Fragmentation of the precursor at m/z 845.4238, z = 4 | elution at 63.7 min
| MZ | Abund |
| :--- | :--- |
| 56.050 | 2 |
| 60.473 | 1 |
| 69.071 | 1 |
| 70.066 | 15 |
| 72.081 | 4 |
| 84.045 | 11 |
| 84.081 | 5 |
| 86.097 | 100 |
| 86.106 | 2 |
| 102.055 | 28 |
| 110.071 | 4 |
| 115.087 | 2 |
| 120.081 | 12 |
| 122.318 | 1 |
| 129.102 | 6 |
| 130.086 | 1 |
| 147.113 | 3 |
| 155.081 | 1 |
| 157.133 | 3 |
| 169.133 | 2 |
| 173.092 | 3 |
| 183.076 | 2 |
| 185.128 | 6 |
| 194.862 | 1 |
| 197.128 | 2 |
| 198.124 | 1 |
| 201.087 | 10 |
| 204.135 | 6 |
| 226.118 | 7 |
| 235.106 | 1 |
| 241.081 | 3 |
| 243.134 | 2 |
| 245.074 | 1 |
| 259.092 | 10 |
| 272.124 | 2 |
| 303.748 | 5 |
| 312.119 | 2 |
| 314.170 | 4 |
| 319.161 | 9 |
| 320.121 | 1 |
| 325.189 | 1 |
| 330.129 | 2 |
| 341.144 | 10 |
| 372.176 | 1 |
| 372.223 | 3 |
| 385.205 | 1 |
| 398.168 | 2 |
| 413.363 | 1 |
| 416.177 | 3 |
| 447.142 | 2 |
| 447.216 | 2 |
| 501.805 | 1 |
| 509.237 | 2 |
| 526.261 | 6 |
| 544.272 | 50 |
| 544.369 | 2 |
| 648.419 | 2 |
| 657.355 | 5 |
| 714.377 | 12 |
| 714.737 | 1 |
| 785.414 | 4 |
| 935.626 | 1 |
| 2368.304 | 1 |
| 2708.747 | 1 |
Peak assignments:
m/z 147.11: y(1) +K
m/z 204.14: y(2) +G
m/z 319.16: y(3) +D
m/z 447.22: y(4) +Q
m/z 544.27: y(5) +P
m/z 657.36: y(6) +L
m/z 714.38: y(7) +G
m/z 785.41: y(8) +A
m/z 648.42: b(6)
m/z 501.81: b(10)(2+)
m/z 129.10: y(1)-H2O
m/z 130.09: y(1)-NH3
m/z 526.26: y(5)-H2O
m/z 157.13: internal-AL-CO
m/z 169.13: internal-PV-CO
m/z 173.09: internal-EA-CO
m/z 183.08: internal-EA-H2O
m/z 185.13: internal-AL
m/z 197.13: internal-PV
m/z 198.12: internal-PQ-CO
m/z 201.09: internal-EA
m/z 226.12: internal-PQ
m/z 241.08: internal-EE-H2O
m/z 243.13: internal-EI
m/z 245.07: internal-DE
m/z 259.09: internal-EE
m/z 272.12: internal-AEA
m/z 312.12: internal-EEA-H2O
m/z 314.17: internal-EAL
m/z 320.12: internal-FDG
m/z 330.13: internal-EEA
m/z 341.14: internal-PQD
m/z 372.18: internal-EIE
m/z 385.21: internal-EALA
m/z 398.17: internal-PQDG
m/z 70.07: immonium P
m/z 72.08: immonium V
m/z 84.05: immonium E-H2O
m/z 84.08: immonium K-NH3
m/z 86.10: immonium L/I
m/z 102.06: immonium E
m/z 110.07: immonium H
m/z 120.08: immonium F
Ranking:
1) KLGIHVASPVFDGASDDEIEEALAEAGLPQDGK	highly likely, 90%
Mods: none; Molecular formula: C147H232N38O53; Share of listed intensity explained: 91%; Cleavages seen: 10 of 32; Taxon: Fructobacillus tropaeoli; Stretches of unproven order: K1-V6, A7-V10, F11-E25

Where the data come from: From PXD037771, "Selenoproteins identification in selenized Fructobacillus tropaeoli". The sample was prepared from Fructobacillus tropaeoli. The sample: strain: CRL 2034; material: cell-free extract; medium: MRSf; time: 24 h growth; extract: size-exclusion chromatography selenium peak fraction, trypsin digest. Enzymatic digestion was performed using trypsin. Fragmentation: HCD; instrument: Q Exactive HF.